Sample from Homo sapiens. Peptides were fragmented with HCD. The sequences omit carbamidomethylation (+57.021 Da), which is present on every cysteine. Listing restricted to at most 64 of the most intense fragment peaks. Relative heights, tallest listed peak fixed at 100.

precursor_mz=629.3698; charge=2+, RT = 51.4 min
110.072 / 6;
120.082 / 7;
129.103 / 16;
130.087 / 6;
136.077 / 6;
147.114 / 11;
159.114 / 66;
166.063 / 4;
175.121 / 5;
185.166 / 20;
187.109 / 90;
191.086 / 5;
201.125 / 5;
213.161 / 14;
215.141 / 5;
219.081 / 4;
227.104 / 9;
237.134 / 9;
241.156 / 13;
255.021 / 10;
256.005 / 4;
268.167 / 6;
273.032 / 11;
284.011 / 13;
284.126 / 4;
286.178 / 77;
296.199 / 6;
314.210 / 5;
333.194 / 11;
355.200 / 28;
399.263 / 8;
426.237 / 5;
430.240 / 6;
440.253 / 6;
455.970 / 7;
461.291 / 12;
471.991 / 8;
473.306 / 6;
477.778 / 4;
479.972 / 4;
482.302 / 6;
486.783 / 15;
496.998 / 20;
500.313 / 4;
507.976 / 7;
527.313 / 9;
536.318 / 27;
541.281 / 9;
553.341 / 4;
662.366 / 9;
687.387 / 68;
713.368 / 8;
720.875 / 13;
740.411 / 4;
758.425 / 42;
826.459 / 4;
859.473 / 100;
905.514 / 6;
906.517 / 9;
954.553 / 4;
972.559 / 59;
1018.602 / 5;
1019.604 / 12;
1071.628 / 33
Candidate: SVVLTAPEKWK 99%
Mods: none
Elemental formula: C59H96N14O16
Calculated monoisotopic mass: 1256.7129 Da
Error: +9.7 ppm
Protein match: Interleukin-20 receptor subunit alpha (IL20RA, Q9UHF4)
Precursor neutral mass: 1256.725 Da
Fragment matches: 129.10 [y1-H2O]; 130.09 [y1-NH3]; 147.11 [y1]; 159.11 [a2]; 185.17 [internal VL-CO]; 187.11 [b2]; 213.16 [internal VL]; 215.14 [internal LT]; 227.10 [internal PE]; 268.17 [b3-H2O]; 286.18 [b3]; 296.20 [internal VLT-H2O]; 314.21 [internal VLT]; 333.19 [y2]; 355.20 [internal PEK]; 399.26 [b4]; 426.24 [internal APEK]; 430.24 [y7(2+)]; 461.29 [y3]; 477.78 [y8-H2O(2+)]; 482.30 [b5-H2O]; 486.78 [y8(2+)]; 500.31 [b5]; 527.31 [y9-H2O(2+)]; 536.32 [y9(2+)]; 541.28 [internal PEKW]; 553.34 [b6-H2O]; 687.39 [y5]; 740.41 [y6-H2O]; 758.43 [y6]; 859.47 [y7]; 954.55 [y8-H2O]; 972.56 [y8]; 1071.63 [y9]